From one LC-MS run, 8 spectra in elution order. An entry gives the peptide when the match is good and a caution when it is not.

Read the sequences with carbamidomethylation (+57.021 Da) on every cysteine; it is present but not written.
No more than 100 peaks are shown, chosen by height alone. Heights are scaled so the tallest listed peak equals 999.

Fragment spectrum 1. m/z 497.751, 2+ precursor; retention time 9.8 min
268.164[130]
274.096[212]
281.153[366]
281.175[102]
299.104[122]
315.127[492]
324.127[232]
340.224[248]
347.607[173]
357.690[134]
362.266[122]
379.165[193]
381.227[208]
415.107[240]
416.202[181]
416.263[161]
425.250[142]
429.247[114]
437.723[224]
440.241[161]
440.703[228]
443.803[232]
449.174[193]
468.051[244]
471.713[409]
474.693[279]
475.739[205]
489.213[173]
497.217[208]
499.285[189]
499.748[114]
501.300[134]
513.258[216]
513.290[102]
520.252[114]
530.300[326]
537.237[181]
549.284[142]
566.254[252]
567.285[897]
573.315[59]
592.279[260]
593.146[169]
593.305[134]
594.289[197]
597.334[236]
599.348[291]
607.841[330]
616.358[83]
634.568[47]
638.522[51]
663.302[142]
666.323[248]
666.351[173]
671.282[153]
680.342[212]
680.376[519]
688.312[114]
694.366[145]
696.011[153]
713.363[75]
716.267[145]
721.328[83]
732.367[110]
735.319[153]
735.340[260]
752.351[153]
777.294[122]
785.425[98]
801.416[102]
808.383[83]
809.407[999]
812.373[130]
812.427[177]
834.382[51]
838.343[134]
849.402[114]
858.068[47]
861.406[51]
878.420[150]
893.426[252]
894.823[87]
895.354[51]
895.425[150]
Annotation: y3 +HPK = 381.227; y5 +N[+0.9840]A = 567.285; y6 +L = 680.376; y7 +E = 809.407; b3 +GQE = 315.127
Proposed sequence: GQELN[+0.9840]AHPK
Estimated confidence: 0.75
Also possible: n/a
Measured neutral mass: 993.487 Da

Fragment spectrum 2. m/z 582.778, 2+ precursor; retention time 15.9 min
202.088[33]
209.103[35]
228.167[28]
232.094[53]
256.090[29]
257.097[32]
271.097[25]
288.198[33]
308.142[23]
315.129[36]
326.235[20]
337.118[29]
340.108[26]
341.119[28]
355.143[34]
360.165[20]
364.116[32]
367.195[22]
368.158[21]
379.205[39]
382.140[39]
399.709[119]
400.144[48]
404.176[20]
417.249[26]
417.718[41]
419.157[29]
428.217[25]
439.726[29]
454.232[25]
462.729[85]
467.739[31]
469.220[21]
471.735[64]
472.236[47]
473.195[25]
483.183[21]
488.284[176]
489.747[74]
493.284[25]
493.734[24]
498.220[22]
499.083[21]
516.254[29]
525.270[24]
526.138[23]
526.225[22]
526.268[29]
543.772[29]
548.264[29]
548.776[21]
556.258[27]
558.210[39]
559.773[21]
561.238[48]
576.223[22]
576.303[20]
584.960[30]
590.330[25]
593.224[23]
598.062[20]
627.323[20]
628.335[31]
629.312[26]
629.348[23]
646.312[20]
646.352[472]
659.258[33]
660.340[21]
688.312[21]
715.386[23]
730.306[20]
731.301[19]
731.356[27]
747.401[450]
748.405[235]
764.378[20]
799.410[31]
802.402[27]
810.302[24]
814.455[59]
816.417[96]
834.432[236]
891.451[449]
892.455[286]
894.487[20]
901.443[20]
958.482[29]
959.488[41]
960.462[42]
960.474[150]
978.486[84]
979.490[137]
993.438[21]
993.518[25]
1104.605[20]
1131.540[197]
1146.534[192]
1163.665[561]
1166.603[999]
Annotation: y2 +LR = 288.198; y3 +E = 417.249; y4 +A = 488.284; y6 +GT = 646.352; y7 +T = 747.401; y8 +S = 834.432; y8^2 = 417.718; y9 +G = 891.451; y10 +S = 978.486; y10^2 = 489.747; y11^2 +A = 525.270; b7 = 576.223; y6-18 = 628.335; y8-18 = 816.417; y10-18 = 960.474; y11-18^2 = 516.254; b3-18 = 256.090; b5-18 = 400.144; b7-18 = 558.210; b8-18 = 659.258; b9-18 = 730.306; internal SGS = 232.094; y7 iso1 = 748.405; y9 iso1 = 892.455
Proposed sequence: N[+0.9840]ASGSTGTAELR
Estimated confidence: 0.99
Also possible: n/a
Matched intensity: 43%
Measured neutral mass: 1163.541 Da

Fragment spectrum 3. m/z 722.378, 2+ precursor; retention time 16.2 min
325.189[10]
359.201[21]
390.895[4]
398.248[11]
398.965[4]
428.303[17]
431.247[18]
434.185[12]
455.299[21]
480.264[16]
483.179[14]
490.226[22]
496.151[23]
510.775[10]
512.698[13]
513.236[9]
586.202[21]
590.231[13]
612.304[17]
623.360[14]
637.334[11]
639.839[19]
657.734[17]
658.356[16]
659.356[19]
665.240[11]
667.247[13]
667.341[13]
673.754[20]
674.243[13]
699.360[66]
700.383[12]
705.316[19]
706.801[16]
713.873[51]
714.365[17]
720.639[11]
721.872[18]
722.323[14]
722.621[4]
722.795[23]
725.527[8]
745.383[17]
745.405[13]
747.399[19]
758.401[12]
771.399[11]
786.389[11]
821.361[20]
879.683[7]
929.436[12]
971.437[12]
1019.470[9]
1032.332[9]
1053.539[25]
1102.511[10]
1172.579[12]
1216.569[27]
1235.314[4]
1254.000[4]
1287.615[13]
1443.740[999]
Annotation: y3 +PSR = 359.201; y6 +PTT = 658.356; y7 +S = 745.383; y10 +IED = 1102.511; y11 +N = 1216.569; b4 = 455.299; b6 +ED = 699.360; b7 +S = 786.389; y9-18 = 971.437; b3-17 = 325.189; a7 = 758.401; parent-17^2 = 713.873; parent = 1443.740
Proposed sequence: KVNIEDSPTTPSR
Estimated confidence: 0.75
Also possible: n/a
Measured neutral mass: 1442.741 Da

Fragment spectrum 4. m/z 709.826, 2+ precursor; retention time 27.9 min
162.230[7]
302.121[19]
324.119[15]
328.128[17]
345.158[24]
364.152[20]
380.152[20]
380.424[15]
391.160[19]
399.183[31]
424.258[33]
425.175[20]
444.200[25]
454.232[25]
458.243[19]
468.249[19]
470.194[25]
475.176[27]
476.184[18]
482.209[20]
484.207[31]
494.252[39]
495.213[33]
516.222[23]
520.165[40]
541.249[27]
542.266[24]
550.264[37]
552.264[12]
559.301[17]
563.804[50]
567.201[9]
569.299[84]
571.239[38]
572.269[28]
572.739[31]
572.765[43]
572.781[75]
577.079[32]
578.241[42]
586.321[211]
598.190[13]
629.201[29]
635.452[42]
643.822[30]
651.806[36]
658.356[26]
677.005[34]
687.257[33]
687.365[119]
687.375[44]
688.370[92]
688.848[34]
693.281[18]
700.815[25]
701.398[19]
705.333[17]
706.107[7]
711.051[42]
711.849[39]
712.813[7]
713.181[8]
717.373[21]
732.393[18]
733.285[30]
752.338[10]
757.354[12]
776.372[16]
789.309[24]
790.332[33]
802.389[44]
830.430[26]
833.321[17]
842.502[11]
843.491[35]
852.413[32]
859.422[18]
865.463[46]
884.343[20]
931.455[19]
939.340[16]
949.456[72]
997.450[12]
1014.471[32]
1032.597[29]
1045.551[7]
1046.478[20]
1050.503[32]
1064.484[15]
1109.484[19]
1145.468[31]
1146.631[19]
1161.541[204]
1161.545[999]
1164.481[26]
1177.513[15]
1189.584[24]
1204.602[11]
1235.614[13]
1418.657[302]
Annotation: y5 = 586.321; y6 +T = 687.365; y7 +D = 802.389; y8 +F = 949.456; y9 +D = 1064.484; y10 +P = 1161.541; b5 = 470.194; b8 +FDT = 833.321; y5-17 = 569.299; y8-18 = 931.455; y9-18 = 1046.478; y10-18^2 = 572.269; y10-17^2 = 572.765; parent-18^2 = 700.815; y6 iso1 = 688.370
Proposed sequence: AGEPDFDTPDNIK
Estimated confidence: 0.99
Also possible: n/a
Matched intensity: 23%
Measured neutral mass: 1417.637 Da

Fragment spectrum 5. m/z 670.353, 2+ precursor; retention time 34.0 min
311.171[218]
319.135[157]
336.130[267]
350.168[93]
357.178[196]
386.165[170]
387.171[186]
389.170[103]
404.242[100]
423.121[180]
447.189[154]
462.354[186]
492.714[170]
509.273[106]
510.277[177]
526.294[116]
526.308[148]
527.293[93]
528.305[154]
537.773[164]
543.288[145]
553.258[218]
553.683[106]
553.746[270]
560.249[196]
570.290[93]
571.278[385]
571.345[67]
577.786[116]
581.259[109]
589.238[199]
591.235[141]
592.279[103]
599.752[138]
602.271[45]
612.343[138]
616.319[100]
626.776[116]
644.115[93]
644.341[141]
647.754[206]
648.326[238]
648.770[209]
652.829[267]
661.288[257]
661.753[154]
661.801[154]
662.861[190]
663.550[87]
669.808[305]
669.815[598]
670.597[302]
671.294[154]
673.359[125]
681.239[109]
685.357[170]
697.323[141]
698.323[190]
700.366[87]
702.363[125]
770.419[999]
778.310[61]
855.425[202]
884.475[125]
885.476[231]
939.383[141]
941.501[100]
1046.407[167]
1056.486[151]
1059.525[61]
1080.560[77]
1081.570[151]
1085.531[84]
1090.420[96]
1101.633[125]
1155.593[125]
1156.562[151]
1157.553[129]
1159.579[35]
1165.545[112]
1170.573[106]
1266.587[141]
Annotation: y5 = 526.294; y6 +F = 673.359; y7 +P = 770.419; y8 +N = 884.475; y9 +G = 941.501; y11 +VD = 1155.593; b6 = 570.290; y5-17 = 509.273; b6-17 = 553.258
Proposed sequence: ALVDGNPFPNAPK
Estimated confidence: 0.99
Also possible: n/a
Matched intensity: 15%
Measured neutral mass: 1338.691 Da

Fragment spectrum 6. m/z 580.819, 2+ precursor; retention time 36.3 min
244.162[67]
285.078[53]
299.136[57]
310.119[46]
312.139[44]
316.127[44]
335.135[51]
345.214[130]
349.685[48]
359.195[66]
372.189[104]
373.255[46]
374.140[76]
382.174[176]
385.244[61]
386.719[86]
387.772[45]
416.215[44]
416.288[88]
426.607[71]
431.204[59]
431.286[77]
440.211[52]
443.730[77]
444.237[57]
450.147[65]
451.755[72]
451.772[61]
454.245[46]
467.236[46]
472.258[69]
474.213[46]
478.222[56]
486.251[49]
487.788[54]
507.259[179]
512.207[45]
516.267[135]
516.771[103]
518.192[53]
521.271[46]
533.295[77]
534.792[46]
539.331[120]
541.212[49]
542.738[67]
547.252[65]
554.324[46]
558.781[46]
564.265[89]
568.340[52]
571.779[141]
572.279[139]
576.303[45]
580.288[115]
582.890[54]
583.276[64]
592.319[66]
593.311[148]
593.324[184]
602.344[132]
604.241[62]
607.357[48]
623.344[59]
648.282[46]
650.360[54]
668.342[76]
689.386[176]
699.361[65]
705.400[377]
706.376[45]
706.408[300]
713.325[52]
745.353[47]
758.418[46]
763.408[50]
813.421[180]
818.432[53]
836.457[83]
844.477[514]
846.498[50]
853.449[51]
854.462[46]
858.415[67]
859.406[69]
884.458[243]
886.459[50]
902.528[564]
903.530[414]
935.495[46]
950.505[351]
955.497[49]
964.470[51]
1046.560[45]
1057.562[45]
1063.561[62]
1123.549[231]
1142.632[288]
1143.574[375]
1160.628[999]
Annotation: y4 = 416.288; y6 +GE = 602.344; y7 +S = 689.386; y8 +F = 836.457; y9 +N = 950.505; b4 = 472.258; b7 +SGE = 745.353; y8-18 = 818.432; y9-17^2 = 467.236; y10-17 = 1046.560; b4-18 = 454.245; parent = 1160.628
Proposed sequence: PLNFSGELVGK
Estimated confidence: 0.90
Also possible: n/a
Matched intensity: 19%
Measured neutral mass: 1159.623 Da

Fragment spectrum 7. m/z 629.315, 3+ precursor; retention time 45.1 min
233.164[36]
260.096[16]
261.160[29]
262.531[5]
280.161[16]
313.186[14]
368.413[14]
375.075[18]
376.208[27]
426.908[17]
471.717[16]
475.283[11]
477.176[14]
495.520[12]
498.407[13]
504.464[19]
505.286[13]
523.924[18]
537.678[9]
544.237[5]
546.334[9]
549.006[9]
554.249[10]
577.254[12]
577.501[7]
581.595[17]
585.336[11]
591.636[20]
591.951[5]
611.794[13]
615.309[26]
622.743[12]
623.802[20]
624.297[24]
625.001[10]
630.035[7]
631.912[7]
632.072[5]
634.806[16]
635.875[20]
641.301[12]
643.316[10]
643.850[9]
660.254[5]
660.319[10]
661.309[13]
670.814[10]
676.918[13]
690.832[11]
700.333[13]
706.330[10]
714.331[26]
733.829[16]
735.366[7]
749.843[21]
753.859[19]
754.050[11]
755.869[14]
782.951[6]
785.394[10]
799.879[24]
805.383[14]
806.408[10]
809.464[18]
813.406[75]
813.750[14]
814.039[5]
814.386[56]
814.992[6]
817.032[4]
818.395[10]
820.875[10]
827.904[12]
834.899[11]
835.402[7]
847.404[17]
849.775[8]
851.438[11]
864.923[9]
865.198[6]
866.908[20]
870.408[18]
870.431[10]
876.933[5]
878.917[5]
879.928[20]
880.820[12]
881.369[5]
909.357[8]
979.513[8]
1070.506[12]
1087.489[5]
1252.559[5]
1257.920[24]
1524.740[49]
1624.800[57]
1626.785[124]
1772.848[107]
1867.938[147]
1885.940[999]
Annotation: y5 = 475.283; y6 +A = 546.334; y11 = 1087.489; y11^2 = 544.237; y16 = 1524.740; y17^2 +T = 813.406; y18 +F = 1772.848; b2 +LF = 261.160; y16-18^2 = 753.859; a2 = 233.164; parent = 1885.940
Proposed sequence: LFTGPVAIAYGPDAVSAAK, carrying a calcium ion in place of two protons (+37.947 Da) at an undetermined site
Estimated confidence: 0.30
Also possible: n/a
Measured neutral mass: 1884.923 Da

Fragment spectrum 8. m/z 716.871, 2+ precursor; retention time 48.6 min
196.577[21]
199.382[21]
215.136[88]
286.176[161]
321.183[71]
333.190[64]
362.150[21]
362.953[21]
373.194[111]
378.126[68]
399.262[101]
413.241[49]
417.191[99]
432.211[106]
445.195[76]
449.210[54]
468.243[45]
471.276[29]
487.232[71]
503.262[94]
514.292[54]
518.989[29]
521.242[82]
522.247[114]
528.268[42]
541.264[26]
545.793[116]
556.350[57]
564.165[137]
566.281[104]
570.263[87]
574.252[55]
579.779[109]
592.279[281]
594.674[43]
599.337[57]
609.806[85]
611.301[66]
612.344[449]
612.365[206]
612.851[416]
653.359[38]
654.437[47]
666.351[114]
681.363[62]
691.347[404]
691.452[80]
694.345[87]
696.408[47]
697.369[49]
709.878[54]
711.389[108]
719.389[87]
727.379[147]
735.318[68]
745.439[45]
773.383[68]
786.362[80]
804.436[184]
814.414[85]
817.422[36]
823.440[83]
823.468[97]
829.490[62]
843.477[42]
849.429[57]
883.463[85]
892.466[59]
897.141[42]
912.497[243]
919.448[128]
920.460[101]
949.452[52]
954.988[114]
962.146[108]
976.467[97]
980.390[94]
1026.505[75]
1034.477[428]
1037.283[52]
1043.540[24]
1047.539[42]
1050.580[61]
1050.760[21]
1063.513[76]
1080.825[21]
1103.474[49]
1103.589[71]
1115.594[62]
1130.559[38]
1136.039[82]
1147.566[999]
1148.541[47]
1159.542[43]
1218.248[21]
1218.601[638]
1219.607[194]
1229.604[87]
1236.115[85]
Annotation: y5 = 521.242; y6 +A = 592.279; y7 +V = 691.347; y8 +L = 804.436; y9 +D = 919.448; y10 +D = 1034.477; y11 +L = 1147.566; y12 +A = 1218.601; y12^2 = 609.806; y13^2 +L = 666.351; b2 +TL = 215.136; b3 +A = 286.176; b4 +L = 399.262; b5 +D = 514.292; b9 = 912.497; b10 +M = 1043.540; b12 +GE = 1229.604; y11-17 = 1130.559; b6-18 = 611.301; b8-18 = 823.468; internal LALD = 413.241; y12 iso1 = 1219.607
Proposed sequence: TLALDDLVAMGEGK
Estimated confidence: 0.99
Also possible: n/a
Matched intensity: 43%
Measured neutral mass: 1431.727 Da

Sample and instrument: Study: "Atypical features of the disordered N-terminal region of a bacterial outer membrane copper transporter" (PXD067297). The sample comes from Caulobacter vibrioides NA1000. Recorded for this sample: strain: NA1000; medium: PYE. The proteins were cleaved with trypsin. Instrument used: timsTOF Pro.